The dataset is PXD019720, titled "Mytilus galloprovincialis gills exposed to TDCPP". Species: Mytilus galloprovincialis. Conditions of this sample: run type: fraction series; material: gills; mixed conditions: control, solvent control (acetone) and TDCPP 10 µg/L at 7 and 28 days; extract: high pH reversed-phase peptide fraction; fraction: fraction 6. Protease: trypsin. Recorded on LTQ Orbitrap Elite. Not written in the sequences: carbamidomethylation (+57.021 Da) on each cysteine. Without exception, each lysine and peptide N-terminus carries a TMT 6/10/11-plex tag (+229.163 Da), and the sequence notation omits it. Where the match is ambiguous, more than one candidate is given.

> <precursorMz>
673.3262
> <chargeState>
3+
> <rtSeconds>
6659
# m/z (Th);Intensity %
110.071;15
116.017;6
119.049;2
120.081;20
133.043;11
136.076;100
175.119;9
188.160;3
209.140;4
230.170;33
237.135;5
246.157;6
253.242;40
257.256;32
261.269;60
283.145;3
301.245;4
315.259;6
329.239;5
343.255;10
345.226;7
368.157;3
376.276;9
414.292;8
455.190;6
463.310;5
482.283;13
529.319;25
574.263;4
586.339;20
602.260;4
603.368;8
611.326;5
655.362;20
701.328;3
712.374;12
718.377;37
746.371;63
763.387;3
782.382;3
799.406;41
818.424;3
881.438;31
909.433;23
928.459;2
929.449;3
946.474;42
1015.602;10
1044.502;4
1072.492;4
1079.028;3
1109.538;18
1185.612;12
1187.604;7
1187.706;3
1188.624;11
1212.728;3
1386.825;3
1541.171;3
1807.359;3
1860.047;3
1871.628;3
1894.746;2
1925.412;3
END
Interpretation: IADGCYYFSTEHVAR
Conf.: 99%
Lower-ranked matches: nothing close
Error: +0.1 ppm; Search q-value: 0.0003; From protein: C-type lectin domain-containing protein (MGAL_10B009900, A0A8B6H771); Precursor neutral mass: 2016.957 Da; Order taken from the database: none
Marked peaks:
136.076: Imm-Y
746.371: b5
946.474: y8
799.406: y7
718.377: a5
230.170: intact tag
881.438: a6
529.319: b3
909.433: b6
586.339: b4
120.081: Imm-F
1109.538: y9
110.071: Imm-H
482.283: y4
712.374: y6
133.043: Imm-C(cam)
343.255: b1
175.119: y1
414.292: b2
345.226: y3
455.190: internal-STEH
246.157: y2
315.259: a1
237.135: internal-HV
611.326: y5
1044.502: a7
1072.492: b7
209.140: internal-HV-CO
368.157: internal-TEH
782.382: y7-NH3
929.449: y8-NH3
928.459: y8-H2O